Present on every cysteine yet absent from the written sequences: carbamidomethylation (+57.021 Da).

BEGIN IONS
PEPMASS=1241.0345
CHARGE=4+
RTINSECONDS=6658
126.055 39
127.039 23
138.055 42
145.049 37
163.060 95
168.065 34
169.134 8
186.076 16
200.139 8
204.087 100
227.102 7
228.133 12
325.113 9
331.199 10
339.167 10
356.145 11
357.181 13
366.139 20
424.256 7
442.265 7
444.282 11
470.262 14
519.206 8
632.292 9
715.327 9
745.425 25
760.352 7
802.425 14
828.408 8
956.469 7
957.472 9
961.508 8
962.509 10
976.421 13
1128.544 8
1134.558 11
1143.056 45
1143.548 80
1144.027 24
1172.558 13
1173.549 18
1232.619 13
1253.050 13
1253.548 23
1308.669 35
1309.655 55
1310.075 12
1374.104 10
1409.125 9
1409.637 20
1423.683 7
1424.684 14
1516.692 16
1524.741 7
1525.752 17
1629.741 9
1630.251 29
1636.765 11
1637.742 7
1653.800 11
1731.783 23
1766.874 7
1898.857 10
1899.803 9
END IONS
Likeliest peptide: none found
Precursor neutral mass: 4960.109 Da

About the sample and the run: Digested with trypsin. Fragment ions were generated by HCD.